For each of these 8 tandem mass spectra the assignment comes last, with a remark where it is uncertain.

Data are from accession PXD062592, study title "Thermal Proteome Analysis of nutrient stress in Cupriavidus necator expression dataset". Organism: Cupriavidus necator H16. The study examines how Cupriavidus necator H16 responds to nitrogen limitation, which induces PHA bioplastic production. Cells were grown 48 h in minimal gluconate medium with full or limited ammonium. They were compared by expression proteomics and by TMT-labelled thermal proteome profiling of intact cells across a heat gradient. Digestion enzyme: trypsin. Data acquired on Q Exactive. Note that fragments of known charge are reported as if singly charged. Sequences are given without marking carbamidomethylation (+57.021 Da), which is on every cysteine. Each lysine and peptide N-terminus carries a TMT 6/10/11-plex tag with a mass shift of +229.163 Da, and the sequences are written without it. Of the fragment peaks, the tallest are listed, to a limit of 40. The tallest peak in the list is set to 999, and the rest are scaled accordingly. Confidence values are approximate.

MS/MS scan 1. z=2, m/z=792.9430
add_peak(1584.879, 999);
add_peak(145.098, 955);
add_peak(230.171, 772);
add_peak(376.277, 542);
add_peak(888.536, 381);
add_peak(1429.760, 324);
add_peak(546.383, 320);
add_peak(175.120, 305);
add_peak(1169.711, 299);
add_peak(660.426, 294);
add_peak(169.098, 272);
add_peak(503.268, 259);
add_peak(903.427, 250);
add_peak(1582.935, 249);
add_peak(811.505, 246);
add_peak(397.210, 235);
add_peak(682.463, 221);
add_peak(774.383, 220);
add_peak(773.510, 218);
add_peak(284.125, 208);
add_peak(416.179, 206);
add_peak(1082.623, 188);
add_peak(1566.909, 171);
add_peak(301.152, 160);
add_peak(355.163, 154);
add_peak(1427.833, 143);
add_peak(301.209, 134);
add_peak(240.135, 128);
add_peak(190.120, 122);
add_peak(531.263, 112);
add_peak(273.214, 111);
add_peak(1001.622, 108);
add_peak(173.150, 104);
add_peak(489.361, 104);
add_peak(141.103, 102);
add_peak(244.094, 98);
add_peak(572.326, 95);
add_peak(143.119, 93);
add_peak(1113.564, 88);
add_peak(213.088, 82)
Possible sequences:
  ASDVGDEPLLIAR [90%]
Formula: C66[13C]4H118N17[15N]O23
Calculated mass: 1583.8722 Da
Matched intensity: 38%
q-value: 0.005
Protein's organism: Cupriavidus necator
Fragment assignments: y1 175.12; intact tag 230.17; a1 273.21; b1 301.21; b3 503.27; y6 682.46; b6 774.38; y7 811.51; b7 903.43; y10 1082.62; b9 1113.56; precursor 1584.88

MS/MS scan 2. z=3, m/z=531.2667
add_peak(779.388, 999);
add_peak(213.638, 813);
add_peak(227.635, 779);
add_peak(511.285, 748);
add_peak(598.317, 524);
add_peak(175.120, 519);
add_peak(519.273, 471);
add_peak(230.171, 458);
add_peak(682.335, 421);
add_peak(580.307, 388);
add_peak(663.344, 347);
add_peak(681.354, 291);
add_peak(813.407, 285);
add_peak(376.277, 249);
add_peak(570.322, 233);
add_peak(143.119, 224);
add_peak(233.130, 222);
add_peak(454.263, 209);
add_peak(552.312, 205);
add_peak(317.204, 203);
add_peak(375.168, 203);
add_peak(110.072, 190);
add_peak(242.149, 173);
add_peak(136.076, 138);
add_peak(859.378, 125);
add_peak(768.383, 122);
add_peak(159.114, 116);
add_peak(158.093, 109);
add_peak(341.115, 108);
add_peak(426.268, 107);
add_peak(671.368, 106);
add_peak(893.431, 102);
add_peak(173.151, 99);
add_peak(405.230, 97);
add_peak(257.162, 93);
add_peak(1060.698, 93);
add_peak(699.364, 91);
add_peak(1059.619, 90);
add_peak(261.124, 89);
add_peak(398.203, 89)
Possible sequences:
  SHGSTNPYNMVR [99%]
Formula: C64[13C]4H107N20[15N]O21S
Calculated mass: 1590.7776 Da
Matched intensity: 75%
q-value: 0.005
Protein's organism: Cupriavidus necator
Fragment assignments: immonium H 110.07; immonium Y 136.08; y1-NH3 158.09; y1 175.12; b2++ 227.64; intact tag 230.17; internal PY-CO 233.13; y2-NH3 257.16; internal PY 261.12; b1 317.20; internal NPY 375.17; b6-H2O++ 398.20; y3 405.23; a2 426.27; b2 454.26; b3 511.29; y4 519.27; a4 570.32; b4-H2O 580.31; b4 598.32; a5 671.37; b5-H2O 681.35; y5 682.34; b5 699.36; y6 779.39; b6 813.41; y7 893.43

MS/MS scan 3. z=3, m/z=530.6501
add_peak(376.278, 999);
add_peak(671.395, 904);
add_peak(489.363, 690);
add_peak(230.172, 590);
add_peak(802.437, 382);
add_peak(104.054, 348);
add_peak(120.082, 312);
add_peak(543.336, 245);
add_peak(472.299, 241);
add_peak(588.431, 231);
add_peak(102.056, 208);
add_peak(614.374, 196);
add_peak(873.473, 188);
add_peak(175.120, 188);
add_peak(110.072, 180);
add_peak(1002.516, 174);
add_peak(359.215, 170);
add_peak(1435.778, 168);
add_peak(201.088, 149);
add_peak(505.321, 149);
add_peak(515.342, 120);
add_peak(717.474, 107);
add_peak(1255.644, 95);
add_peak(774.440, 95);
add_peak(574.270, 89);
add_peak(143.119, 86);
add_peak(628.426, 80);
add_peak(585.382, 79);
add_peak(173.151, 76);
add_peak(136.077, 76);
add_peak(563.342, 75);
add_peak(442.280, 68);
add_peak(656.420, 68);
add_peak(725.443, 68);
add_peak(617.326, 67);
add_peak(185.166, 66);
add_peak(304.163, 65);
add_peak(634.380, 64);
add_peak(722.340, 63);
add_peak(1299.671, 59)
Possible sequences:
  ELAAGMAEVIK [99%]
Formula: C65[13C]8H126N14[15N]2O20S
Calculated mass: 1588.9264 Da
Matched intensity: 73%
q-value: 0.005
Protein's organism: Cupriavidus necator
Fragment assignments: immonium E 102.06; immonium M 104.05; internal AE 201.09; intact tag 230.17; b1 359.22; y1 376.28; b2 472.30; y2 489.36; a3 515.34; b3 543.34; y3 588.43; b4 614.37; b5 671.40; y4 717.47; a6 774.44; b6 802.44; b7 873.47; b8 1002.52

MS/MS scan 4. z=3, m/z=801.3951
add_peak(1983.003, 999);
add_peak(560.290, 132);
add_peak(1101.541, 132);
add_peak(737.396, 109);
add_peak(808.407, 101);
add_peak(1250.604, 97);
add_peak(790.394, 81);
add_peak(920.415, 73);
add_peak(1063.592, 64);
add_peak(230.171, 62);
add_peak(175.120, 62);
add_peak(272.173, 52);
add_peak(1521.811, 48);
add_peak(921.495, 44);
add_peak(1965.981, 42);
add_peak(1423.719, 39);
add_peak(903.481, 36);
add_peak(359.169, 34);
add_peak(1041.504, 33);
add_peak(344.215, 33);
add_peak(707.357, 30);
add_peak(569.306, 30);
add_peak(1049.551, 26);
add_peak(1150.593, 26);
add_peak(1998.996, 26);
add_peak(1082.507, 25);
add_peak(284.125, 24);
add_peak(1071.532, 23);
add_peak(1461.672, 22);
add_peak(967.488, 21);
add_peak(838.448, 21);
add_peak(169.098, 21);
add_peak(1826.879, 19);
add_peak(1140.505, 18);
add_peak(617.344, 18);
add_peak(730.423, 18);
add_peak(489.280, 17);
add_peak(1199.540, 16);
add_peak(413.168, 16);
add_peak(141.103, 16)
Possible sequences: not identified

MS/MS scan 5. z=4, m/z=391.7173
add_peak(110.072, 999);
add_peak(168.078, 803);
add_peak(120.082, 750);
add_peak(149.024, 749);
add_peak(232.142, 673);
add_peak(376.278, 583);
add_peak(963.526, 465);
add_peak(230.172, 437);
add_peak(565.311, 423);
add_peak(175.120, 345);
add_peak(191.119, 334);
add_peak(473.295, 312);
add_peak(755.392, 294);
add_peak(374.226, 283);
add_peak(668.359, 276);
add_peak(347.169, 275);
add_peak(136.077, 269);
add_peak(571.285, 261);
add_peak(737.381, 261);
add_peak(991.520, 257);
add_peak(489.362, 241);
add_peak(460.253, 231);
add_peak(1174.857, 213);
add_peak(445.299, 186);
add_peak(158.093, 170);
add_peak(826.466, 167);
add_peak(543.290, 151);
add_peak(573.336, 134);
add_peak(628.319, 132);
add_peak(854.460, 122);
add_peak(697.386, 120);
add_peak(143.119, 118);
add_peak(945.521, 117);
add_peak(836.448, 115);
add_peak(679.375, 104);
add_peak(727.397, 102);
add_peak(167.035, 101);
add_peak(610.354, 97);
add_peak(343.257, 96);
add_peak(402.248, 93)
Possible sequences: unknown

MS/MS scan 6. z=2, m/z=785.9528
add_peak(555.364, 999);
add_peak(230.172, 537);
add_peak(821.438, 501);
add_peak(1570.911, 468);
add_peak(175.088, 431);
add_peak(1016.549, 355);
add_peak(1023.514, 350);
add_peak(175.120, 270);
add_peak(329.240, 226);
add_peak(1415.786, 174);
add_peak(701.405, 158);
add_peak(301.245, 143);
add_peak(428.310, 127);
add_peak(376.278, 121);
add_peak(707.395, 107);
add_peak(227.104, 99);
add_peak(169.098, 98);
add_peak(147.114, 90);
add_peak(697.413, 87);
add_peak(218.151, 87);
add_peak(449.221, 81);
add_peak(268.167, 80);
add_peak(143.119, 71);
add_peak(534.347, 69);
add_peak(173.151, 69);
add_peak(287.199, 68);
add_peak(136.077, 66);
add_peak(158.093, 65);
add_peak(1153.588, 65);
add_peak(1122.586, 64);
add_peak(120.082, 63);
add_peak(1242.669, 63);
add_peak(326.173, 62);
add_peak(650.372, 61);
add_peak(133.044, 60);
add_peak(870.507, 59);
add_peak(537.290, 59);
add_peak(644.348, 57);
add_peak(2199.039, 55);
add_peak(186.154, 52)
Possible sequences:
  VVTGDLSDPAVLR [80%]
  other [20%]
Fragment assignments: y1-NH3 158.09; y1 175.12; intact tag 230.17; internal PAV 268.17; a1 301.25; b1 329.24; b2 428.31; y5 555.36; b5 701.41; y8 870.51; b8 1016.55; y12 1242.67; precursor 1570.91

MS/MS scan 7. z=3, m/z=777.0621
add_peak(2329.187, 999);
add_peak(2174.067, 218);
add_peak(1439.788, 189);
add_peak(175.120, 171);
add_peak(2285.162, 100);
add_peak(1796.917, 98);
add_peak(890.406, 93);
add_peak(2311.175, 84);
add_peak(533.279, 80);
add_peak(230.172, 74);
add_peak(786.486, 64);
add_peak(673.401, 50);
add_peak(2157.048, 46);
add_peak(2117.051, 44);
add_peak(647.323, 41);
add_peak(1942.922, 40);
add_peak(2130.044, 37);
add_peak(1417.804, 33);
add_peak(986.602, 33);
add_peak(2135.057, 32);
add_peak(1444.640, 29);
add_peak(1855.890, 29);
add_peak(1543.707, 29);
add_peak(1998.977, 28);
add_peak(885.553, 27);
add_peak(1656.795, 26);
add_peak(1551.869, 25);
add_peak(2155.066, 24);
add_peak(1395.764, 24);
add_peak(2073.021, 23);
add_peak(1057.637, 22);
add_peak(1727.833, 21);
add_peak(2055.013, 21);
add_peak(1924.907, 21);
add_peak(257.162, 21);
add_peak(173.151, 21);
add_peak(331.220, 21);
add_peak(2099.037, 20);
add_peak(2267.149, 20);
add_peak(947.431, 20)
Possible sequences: unknown

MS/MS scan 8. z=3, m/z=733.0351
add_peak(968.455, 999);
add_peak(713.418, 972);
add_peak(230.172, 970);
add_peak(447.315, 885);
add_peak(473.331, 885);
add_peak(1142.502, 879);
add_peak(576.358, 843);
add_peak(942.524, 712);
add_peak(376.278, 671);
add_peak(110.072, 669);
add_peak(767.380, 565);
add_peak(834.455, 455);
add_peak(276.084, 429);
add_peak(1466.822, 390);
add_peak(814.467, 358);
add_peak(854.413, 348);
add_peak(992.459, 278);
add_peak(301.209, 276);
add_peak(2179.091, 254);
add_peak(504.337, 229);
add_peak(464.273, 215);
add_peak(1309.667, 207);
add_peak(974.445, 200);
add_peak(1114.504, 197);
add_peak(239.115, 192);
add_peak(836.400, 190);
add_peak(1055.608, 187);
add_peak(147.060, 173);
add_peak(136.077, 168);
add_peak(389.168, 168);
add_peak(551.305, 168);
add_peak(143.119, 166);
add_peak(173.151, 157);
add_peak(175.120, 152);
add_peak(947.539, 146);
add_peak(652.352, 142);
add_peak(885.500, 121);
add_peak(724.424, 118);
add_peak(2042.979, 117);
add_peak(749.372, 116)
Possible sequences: unknown